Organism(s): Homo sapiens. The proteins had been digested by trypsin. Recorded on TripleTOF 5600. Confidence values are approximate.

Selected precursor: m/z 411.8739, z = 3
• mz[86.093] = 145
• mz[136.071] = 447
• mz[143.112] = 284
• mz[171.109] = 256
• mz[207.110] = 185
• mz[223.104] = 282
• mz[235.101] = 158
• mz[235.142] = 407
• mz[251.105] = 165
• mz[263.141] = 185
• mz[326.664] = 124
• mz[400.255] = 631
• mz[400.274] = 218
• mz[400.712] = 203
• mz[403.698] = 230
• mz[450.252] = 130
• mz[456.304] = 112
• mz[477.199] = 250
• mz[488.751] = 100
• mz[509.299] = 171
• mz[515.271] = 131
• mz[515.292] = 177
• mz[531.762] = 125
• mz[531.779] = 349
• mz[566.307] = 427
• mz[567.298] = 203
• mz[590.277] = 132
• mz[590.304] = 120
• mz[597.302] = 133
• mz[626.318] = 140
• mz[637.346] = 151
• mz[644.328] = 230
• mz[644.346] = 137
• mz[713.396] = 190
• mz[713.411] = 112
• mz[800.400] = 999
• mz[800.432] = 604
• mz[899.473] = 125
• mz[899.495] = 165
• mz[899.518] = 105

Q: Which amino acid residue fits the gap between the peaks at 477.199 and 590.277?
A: The difference is 113.078, which corresponds to leucine or isoleucine (L/I), residue mass 113.084.

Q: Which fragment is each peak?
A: {"400.255": "y4", "515.292": "y5 +D", "644.328": "y6 +E", "251.105": "b2 +SY", "477.199": "b4 +EP", "590.277": "b5 +L", "626.318": "y6-H2O", "223.104": "a2"}

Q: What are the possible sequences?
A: SYEPLEDPGVK [0.99]

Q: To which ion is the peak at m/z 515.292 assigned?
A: m/z 515.292 corresponds to y5, i.e. the last 5 residues (DPGVK), charge 1+.

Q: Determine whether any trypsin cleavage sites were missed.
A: No missed cleavages.